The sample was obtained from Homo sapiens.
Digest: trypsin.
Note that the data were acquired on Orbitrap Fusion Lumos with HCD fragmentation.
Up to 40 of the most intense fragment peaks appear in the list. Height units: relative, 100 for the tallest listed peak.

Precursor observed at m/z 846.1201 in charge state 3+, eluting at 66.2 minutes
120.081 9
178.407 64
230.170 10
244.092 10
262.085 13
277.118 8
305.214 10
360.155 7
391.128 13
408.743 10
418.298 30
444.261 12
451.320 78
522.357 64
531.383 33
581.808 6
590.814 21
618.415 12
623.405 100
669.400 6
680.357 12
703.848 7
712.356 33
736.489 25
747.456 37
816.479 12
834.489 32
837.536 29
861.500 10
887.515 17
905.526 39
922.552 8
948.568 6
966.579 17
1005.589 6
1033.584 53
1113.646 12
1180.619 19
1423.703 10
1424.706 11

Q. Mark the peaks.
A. 451.320: y1 +K[TMTpro]; 522.357: y2 +A; 623.405: y3 +T; 736.489: y4 +L; 837.536: y5 +T; 966.579: y6 +E; 1113.646: y7 +F; 418.298: b1 +[TMTpro]-I; 531.383: b2 +I; 618.415: b3 +S; 747.456: b4 +E; 834.489: b5 +S; 905.526: b6 +A; 1033.584: b7 +Q; 1180.619: b8 +M[Oxidation]; 1423.703: b10 +NE; 948.568: y6-H2O; 816.479: b5-H2O; 887.515: b6-H2O; 1005.589: a7; 244.092: NE internal; 262.085: M[Oxidation]N internal; 277.118: EF internal; 391.128: M[Oxidation]NE internal; 120.081: F immonium; 305.214: whole tag; 1424.706: b10 isotope

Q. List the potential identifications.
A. [TMTpro]-IISESAQM[Oxidation]NEFETLTAK[TMTpro] (confidence 99%)

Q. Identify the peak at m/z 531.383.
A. The peak at m/z 531.383 is b2: the first 2 residues (II), charge 1+.